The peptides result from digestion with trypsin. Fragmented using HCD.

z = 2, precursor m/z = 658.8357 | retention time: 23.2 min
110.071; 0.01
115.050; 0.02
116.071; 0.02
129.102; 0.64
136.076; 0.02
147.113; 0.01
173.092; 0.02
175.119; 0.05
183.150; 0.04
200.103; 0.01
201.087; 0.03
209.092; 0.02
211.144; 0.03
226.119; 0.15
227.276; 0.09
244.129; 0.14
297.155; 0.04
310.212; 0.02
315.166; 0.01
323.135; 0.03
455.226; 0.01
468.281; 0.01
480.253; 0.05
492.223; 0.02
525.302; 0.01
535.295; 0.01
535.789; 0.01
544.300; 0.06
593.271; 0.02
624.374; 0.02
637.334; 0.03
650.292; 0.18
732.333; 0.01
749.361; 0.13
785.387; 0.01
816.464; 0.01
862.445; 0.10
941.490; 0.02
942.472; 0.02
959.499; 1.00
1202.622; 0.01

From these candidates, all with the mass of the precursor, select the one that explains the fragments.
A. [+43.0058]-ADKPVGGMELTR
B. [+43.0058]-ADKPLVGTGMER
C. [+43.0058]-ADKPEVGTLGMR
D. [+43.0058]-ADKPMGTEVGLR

Chosen: B ([+43.0058]-ADKPLVGTGMER). b and y ions matched to peaks: 8 for A, 12 for B, 8 for C and 8 for D.

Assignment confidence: 0.90
Peak labels:
y9+ 959.499
y6+ 650.292
int DK 244.129
y7+ 749.361
y8+ 862.445
y10++ 544.300
y9++ 480.253
y1+ 175.119
int PL-CO 183.150
int PL 211.144
y9-H2O+ 941.490
y5+ 593.271
y9-NH3+ 942.472
b1+ 115.050
int PLV 310.212
y4+ 492.223
int VGTG 315.166
y10-NH3++ 535.789
int PLVGT 468.281
int PLVGTG 525.302
y11+ 1202.622
b4+ 455.226
y7-NH3+ 732.333
y10-H2O++ 535.295